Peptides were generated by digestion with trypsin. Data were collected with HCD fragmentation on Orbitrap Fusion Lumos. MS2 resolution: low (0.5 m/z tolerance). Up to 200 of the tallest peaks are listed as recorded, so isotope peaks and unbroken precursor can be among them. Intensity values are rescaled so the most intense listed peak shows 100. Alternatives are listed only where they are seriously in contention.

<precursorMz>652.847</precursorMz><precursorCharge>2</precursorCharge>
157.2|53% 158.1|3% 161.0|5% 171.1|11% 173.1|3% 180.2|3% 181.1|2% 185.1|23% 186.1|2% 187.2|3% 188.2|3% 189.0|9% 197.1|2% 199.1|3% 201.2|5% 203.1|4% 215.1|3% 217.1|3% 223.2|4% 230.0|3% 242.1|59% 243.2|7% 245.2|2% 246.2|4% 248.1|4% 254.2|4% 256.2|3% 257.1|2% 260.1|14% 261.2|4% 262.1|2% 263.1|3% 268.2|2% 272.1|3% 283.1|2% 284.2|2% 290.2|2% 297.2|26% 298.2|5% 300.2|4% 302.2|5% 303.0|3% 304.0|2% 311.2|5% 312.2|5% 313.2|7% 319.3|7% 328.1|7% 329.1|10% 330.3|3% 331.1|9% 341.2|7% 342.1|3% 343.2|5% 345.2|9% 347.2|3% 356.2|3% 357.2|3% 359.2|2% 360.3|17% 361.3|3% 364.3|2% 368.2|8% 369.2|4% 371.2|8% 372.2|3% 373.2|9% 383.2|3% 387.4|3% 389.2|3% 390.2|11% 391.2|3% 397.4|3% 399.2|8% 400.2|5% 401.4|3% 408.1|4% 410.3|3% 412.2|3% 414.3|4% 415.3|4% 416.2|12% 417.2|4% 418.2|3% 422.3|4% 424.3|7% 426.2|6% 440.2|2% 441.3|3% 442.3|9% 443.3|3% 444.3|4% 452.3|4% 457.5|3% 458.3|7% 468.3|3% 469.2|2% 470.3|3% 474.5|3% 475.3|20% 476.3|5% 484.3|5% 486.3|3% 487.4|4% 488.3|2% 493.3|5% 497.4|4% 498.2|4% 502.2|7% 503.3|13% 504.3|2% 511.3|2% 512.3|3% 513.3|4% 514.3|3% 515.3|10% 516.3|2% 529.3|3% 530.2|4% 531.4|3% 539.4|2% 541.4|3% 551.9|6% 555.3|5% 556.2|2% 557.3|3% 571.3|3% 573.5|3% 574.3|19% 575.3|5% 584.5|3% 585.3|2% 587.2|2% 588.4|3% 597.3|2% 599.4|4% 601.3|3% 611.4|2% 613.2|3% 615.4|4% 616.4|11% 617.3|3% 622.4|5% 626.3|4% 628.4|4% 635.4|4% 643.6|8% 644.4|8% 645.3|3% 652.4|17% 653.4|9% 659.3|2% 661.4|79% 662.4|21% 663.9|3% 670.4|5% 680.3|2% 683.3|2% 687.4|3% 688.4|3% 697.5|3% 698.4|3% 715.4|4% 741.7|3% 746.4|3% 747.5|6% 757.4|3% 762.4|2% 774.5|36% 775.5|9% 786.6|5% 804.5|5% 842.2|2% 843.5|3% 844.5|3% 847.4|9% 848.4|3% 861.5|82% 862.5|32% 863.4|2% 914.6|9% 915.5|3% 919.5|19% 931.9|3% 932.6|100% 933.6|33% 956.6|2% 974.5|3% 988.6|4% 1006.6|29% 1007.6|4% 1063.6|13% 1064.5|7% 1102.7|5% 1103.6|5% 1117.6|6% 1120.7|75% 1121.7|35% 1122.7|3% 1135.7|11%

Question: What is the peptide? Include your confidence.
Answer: ALGMASISVDNVK (very high)

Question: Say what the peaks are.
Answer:
- a2, 157.2
- b2, 185.1
- b3, 242.1
- y2, 246.2
- y6++, 331.1
- a4, 345.2
- y3, 360.3
- y3 13C, 361.3
- b4, 373.2
- a5, 416.2
- b5, 444.3
- y4, 475.3
- y4 13C, 476.3
- a6, 503.3
- b6-H2O, 513.3
- y5, 574.3
- y5 13C, 575.3
- a7, 616.4
- y6, 661.4
- y6 13C, 662.4
- y7, 774.5
- y7 13C, 775.5
- y8-H2O, 843.5
- y8, 861.5
- y8 13C, 862.5
- y9-H2O, 914.6
- y9, 932.6
- y9 13C, 933.6
- y10, 1063.6
- y10 13C, 1064.5
- y11, 1120.7
- y11 13C, 1121.7

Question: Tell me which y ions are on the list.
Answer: y2, y3, y4, y5, y6, y7, y8, y9, y10 and y11.